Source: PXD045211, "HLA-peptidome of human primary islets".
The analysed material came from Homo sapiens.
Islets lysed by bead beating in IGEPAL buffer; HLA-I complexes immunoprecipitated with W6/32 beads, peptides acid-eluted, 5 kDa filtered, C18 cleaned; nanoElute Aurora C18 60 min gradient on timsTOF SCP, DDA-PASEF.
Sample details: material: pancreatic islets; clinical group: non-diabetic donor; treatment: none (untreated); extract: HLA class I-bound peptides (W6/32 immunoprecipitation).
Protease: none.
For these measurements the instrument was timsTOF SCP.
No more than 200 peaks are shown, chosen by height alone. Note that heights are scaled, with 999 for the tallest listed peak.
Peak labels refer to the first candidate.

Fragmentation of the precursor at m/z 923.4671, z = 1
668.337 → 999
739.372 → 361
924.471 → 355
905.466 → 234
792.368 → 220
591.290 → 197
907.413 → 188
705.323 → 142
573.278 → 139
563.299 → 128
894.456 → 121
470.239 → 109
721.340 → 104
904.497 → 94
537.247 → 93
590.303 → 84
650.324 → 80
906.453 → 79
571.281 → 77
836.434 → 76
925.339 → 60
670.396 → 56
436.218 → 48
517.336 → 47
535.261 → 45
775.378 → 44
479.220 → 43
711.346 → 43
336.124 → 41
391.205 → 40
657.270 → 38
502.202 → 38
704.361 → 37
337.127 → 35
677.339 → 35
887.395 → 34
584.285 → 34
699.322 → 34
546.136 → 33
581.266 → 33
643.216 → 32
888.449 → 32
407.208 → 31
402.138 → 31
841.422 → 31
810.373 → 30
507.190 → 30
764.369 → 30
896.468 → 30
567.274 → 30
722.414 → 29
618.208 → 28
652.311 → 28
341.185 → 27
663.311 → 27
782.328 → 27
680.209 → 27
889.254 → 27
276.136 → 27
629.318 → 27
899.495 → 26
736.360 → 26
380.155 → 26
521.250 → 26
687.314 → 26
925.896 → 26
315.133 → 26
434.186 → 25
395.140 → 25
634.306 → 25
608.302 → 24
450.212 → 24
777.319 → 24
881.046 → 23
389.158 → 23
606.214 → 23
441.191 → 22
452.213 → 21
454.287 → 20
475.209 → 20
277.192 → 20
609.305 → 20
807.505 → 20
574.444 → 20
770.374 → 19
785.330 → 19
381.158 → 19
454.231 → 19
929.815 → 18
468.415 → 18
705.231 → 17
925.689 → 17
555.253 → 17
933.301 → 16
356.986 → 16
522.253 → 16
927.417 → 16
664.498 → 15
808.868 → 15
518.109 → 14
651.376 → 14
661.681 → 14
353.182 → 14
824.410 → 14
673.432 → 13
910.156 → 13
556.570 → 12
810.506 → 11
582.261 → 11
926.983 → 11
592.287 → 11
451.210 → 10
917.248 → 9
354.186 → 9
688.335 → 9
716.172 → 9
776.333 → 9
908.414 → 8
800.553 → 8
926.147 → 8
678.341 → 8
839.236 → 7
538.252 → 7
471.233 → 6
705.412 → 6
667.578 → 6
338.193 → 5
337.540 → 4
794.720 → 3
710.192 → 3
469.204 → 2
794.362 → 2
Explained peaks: 470.239 y4; 571.281 y5; 668.337 y6; 739.372 y7; 836.434 y8; 353.182 b4; 454.231 b5; 591.290 b6; 705.323 b7; 792.368 b8; 650.324 y6-H2O; 436.218 b5-H2O; 573.278 b6-H2O; 687.314 b7-H2O; 563.299 a6; 677.339 a7; 764.369 a8; 905.466 p-H2O; 906.453 p-NH3; 407.208 internal-APTH; 450.212 internal-PTHN; 537.247 internal-PTHNS; 451.210 internal-PTHN 13C; 538.252 internal-PTHNS 13C; 592.287 b6 13C; 678.341 a7 13C
Possible peptides:
- SPAPTHNSL [99%]
Modifications: none
Intensity explained: 50%
Cleavages seen: 8 of 8
Source protein: Fatty acid synthase (FASN, P49327)
Protein's organism: Homo sapiens
Observed mass: 922.460 Da
Residues whose order the peaks leave open: none